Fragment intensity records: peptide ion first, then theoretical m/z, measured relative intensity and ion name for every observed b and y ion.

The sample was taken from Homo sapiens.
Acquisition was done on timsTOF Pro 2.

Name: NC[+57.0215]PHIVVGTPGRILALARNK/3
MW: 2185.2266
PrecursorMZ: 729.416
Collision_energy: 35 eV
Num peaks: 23
275.081 38 b2
311.642 38 b5(2+)
372.134 16 b3
509.193 66 b4
601.378 21 y5
604.883 27 y11(2+)
622.277 72 b5
644.833 34 b12(2+)
655.407 32 y12(2+)
683.917 36 y13(2+)
721.345 18 b6
733.452 31 y14(2+)
757.917 23 b14(2+)
782.986 100 y15(2+)
785.499 19 y7
820.413 30 b7
839.528 37 y16(2+)
849.977 37 b16(2+)
877.435 14 b8
898.583 32 y8
908.057 25 y17(2+)
956.584 91 y18(2+)
1075.535 17 b10

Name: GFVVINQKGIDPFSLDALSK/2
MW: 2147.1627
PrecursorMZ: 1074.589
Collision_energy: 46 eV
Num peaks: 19
234.145 54 y2
304.166 35 b3
403.234 53 b4
418.266 40 y4
516.318 23 b5
533.293 33 y5
630.361 29 b6
646.377 42 y6
758.420 39 b7
880.477 74 y8
886.515 35 b8
943.536 44 b9
977.530 48 y9
1056.620 28 b10
1092.557 31 y10
1171.647 100 b11
1205.641 22 y11
1262.663 46 y12
1390.758 15 y13

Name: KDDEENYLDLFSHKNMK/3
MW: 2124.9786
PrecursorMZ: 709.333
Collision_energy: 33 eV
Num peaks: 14
392.196 95 y3
502.771 100 y8(2+)
520.291 71 y4
731.284 75 b6
744.382 45 y6
867.902 94 b14(2+)
891.451 56 y7
894.348 85 b7
941.936 98 y15(2+)
990.444 71 b16(2+)
999.449 61 y16(2+)
1007.432 75 b8
1122.459 70 b9
1235.543 77 b10

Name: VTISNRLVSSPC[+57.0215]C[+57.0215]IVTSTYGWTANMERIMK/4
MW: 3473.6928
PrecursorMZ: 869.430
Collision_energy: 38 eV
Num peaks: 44
278.153 43 y2
336.195 23 b6(2+)
391.237 12 y3
392.737 19 b7(2+)
401.239 28 b4
442.272 21 b8(2+)
496.754 25 y8(2+)
529.304 30 b10(2+)
547.278 29 y9(2+)
547.338 20 y4
640.318 18 y10(2+)
657.845 29 b12(2+)
668.829 22 y11(2+)
671.383 13 b6
737.861 39 b13(2+)
750.360 13 y12(2+)
784.468 24 b7
794.403 21 b14(2+)
800.884 16 y13(2+)
807.422 13 y6
843.937 18 b15(2+)
844.400 10 y14(2+)
883.536 41 b8
894.461 14 b16(2+)
894.924 49 y15(2+)
921.464 19 y7
944.458 100 y16(2+)
970.568 27 b9
988.501 17 b18(2+)
992.502 21 y8
1001.000 59 y17(2+)
1057.600 92 b10
1081.016 21 y18(2+)
1093.549 23 y9
1161.031 27 y19(2+)
1209.557 33 y20(2+)
1253.073 10 y21(2+)
1279.629 17 y10
1296.589 16 y22(2+)
1314.683 17 b12
1346.124 15 y23(2+)
1474.714 16 b13
1499.713 4 y12
1686.867 5 b15

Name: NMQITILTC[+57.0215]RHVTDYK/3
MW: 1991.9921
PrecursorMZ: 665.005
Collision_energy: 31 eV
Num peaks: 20
246.091 25 b2
310.176 25 y2
374.149 16 b3
487.233 15 b4
526.251 20 y4
539.759 27 y8(2+)
588.281 13 b5
590.282 29 y9(2+)
646.824 34 y10(2+)
701.365 24 b6
703.366 28 y11(2+)
753.890 96 y12(2+)
784.905 7 b13(2+)
810.432 100 y13(2+)
842.419 19 b14(2+)
874.462 97 y14(2+)
923.951 34 b15(2+)
939.982 21 y15(2+)
1179.557 29 y9
1292.642 2 y10

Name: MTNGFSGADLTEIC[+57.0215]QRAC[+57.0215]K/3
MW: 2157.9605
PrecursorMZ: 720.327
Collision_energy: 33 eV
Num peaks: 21
347.138 38 b3
378.181 43 y3
404.160 41 b4
551.228 42 b5
583.276 55 y9(2+)
638.260 25 b6
639.818 31 y10(2+)
695.282 68 b7
732.850 56 y12(2+)
761.361 47 y13(2+)
804.877 100 y14(2+)
822.371 47 y6
878.411 52 y15(2+)
881.346 39 b9
906.922 51 y16(2+)
935.455 15 y7
963.943 67 y17(2+)
1014.467 40 y18(2+)
1165.545 24 y9
1278.629 28 y10
1393.656 8 y11